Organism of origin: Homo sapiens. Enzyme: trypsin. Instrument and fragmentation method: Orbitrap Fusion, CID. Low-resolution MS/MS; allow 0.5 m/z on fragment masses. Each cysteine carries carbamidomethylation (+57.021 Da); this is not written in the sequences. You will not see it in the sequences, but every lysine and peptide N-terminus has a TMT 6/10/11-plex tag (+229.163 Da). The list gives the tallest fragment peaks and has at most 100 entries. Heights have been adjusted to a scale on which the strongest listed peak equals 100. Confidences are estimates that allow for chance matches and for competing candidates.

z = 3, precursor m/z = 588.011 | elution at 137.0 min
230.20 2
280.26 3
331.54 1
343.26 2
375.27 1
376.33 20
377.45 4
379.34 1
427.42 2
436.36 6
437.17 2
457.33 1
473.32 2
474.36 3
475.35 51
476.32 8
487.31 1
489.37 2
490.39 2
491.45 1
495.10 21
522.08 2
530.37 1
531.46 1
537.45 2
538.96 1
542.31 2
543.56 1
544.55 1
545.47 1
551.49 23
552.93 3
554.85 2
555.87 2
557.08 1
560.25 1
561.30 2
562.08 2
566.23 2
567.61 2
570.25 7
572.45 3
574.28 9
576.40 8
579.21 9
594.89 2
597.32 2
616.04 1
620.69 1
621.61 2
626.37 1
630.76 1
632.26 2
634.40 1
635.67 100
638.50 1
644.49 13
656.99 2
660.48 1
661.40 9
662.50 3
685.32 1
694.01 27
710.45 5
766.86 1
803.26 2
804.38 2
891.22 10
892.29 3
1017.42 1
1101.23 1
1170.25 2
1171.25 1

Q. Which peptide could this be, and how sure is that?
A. MLSASGDPISVVK
How sure: very high, 99%

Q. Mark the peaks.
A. 376.33 is y(1), 377.45 is y(1) isotope, 436.36 is y(6) 2+, 474.36 is b(2), 475.35 is y(2), 476.32 is y(2) isotope, 495.10 is b(8) 2+, 551.49 is b(9) 2+, 574.28 is y(3), 635.67 is b(11)-H2O 2+, 644.49 is b(11) 2+ or y(4)-NH3, 661.40 is y(4), 662.50 is y(4) isotope, 694.01 is b(12) 2+, 891.22 is b(7), 892.29 is b(7) isotope